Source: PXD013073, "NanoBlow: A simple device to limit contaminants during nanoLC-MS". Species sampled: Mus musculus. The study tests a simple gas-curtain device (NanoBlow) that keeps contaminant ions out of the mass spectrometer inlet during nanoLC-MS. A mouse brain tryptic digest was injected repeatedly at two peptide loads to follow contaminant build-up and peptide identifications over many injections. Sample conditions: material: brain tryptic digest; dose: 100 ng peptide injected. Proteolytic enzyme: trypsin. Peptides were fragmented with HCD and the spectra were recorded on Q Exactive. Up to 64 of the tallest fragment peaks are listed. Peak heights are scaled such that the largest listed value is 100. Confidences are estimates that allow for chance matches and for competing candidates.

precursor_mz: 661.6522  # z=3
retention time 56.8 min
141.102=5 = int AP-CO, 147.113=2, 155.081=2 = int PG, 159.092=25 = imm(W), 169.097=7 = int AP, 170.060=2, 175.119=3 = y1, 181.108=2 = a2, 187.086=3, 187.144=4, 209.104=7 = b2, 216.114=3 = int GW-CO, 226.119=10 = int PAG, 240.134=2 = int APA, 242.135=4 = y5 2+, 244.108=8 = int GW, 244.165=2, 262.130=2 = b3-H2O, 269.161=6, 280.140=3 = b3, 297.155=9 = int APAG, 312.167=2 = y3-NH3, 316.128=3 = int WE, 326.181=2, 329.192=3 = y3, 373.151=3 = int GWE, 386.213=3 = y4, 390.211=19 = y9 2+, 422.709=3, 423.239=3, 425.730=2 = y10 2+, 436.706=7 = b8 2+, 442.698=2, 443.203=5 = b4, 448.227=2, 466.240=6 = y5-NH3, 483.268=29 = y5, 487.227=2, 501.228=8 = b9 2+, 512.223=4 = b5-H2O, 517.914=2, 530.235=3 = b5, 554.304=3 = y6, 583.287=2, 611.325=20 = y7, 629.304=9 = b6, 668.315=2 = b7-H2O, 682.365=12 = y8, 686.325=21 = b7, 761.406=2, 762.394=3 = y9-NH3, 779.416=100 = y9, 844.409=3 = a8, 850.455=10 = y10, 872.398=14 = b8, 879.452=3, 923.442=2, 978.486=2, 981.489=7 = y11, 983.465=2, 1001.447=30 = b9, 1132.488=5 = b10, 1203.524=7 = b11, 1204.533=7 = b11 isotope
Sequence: HAAYSVGWEMAPAGAPGPGR at M+1
Confidence: 90%
Bonds covered: 17 of 19; Observed mass: 1981.935 Da (M+1 peak); Order taken from the database: H1-A2, P18-G19